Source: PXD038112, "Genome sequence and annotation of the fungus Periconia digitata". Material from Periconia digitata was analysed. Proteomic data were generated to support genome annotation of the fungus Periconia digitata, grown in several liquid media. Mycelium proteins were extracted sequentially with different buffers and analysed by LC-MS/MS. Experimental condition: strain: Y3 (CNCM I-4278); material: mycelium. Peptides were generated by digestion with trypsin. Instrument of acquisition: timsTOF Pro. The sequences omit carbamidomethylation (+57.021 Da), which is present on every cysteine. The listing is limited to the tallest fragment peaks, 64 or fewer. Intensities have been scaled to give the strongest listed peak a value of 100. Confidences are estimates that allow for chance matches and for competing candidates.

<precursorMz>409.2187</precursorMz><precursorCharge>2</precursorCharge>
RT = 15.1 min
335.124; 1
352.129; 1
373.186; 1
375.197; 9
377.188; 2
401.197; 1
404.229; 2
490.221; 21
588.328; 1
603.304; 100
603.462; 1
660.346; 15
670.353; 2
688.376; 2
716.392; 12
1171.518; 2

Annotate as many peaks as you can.
375.197  y3
490.221  y4
603.304  y5
716.392  y6

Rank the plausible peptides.
TLLDAER, 99%

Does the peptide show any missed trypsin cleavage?
None were missed.

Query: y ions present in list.
y3, y4, y5 and y6.

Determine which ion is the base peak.
m/z 603.304 is identified as y5, representing the last 5 residues (LDAER), charge 1+.